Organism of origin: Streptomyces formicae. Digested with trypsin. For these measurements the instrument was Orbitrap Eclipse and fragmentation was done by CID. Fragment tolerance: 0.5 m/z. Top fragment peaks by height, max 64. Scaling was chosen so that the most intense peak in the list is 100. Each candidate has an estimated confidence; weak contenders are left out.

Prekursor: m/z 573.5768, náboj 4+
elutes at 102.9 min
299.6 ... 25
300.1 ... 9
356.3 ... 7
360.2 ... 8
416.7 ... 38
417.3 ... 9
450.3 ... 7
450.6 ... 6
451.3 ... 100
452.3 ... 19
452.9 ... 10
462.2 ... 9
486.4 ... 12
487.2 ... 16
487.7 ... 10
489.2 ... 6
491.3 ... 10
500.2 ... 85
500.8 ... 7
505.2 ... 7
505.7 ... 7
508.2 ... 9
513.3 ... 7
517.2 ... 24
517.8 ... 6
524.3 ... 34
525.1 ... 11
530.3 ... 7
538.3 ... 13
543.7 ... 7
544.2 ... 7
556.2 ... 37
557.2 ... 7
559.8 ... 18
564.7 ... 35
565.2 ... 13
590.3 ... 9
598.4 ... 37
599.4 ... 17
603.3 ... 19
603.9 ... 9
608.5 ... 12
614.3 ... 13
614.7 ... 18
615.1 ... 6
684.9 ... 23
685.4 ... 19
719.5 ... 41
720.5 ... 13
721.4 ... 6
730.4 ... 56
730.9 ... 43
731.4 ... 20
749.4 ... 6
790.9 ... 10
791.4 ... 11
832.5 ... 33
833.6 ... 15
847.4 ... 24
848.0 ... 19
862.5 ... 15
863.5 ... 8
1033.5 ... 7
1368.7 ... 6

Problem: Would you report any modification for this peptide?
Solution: Yes, it is modified: a TMTpro tag on the N-terminus and a TMTpro tag on K14.

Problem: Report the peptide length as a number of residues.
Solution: 14 residues in total.

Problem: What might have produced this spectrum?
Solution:
  [+304.2071]-DAVELPYLYPDLFK[+304.2071] - confident

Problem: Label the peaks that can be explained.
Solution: 451.3 y1; 598.4 y2; 356.3 y3++; 462.2 y5++; 543.7 y6++; 730.4 y9++; 491.3 b2; 590.3 b3; 719.5 b4; 832.5 b5; 603.3 b8++; 1368.7 b9; 684.9 b9++; 790.9 b11++; 847.4 b12++; 452.3 y1 isotope; 599.4 y2 isotope; 720.5 b4 isotope; 833.6 b5 isotope

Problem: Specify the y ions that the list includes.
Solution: y1, y2, y3, y5, y6 and y9.

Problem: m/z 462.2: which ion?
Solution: m/z 462.2 is y5++: the last 5 residues (PDLFK), charge 2+.